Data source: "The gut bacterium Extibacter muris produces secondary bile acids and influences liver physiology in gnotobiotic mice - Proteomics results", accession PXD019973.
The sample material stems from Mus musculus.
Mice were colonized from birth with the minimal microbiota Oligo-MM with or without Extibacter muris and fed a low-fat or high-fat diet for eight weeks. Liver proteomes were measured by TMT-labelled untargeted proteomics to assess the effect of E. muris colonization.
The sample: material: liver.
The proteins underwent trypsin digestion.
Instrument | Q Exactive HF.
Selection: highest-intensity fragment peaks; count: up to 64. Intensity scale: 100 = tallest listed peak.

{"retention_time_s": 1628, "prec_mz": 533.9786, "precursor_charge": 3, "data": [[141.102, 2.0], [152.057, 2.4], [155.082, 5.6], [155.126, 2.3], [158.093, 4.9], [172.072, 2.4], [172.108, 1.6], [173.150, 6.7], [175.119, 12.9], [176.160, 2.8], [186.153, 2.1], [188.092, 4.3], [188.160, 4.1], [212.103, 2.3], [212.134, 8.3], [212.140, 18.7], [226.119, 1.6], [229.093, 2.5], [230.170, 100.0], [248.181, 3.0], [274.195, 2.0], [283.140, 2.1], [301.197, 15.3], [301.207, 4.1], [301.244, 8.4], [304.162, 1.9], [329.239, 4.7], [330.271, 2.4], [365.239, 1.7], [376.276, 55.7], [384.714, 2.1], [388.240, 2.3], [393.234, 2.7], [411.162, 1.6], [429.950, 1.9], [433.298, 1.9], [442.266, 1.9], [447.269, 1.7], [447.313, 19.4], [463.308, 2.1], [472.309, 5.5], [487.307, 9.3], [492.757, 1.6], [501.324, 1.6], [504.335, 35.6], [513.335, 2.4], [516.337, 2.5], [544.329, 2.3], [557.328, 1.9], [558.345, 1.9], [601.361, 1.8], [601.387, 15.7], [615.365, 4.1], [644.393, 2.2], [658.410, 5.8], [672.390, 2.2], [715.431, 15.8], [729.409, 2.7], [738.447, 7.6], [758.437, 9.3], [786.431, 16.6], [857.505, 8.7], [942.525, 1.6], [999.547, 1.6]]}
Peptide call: K[TMT6plex]EAGGGGVGGPGAK[TMT6plex] (prob. 90%) / [TMT6plex]-KEAGGGGVGGPGAK[TMT6plex] (prob. 5%)
Same sequence; the site is what is uncertain.
Molecular formula: C63[13C]8H120N18[15N]2O21
Monoisotopic mass: 1598.9146 Da
Mass error: -0.4 ppm
Explained intensity: 69%
Cleavages seen: 12 of 13
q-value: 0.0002
Organism: Mus musculus
Observed mass: 1598.914 Da
Stretches of unproven order: K1-E2
Peaks accounted for (top candidate):
155.08 → GP internal
172.07 → GGG internal
212.10 → GGP internal
226.12 → PGA internal
229.09 → GGGG internal
230.17 → whole tag
283.14 → GPGA internal
301.20 → y4^2
330.27 → a1
376.28 → y1
384.71 → b7-H2O^2
447.31 → y2
487.31 → b2
504.34 → y3
558.35 → b3
601.39 → y4
615.37 → b4
644.39 → a5
658.41 → y5
672.39 → b5
715.43 → y6
729.41 → b6
758.44 → a7
786.43 → b7
942.53 → b9
999.55 → b10